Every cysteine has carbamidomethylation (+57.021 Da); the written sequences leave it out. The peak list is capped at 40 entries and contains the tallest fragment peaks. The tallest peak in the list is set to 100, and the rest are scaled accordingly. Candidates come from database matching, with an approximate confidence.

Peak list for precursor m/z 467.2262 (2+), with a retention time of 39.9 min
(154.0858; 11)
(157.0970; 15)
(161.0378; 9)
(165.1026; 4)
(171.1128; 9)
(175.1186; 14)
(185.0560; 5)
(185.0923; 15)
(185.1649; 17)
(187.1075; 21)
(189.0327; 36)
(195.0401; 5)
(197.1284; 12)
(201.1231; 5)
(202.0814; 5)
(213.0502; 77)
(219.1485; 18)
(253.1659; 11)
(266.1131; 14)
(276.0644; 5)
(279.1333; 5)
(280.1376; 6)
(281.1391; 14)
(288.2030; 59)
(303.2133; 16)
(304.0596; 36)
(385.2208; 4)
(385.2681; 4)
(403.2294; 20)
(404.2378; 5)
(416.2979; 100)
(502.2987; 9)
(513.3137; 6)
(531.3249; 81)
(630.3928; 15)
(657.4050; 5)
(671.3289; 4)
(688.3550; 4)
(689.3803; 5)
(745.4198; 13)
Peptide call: [+27.9949]-CDVDIRK, probability 90%
Modifications: formylation on the N-terminus
Calculated mass: 932.4386 Da
Error: -0.8 ppm
Intensity explained: 45%
Cleavages seen: 5 of 6
Observed mass: 932.438 Da
Residues the ladder does not order: R6-K7
Annotated peaks: y2 = 303.2133, y3 = 416.2979, y4 = 531.3249, y5 = 630.3928, y6 = 745.4198, b1 = 189.0327, b2 = 304.0596, y4-H2O = 513.3137, a1 = 161.0378, a2 = 276.0644, internal DIR = 385.2208

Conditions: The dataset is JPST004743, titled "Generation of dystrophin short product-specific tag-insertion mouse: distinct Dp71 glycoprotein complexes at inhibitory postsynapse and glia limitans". Taxonomy: Mus musculus. Digestion was done with trypsin. The spectra come from Q Exactive, and fragmentation was by HCD.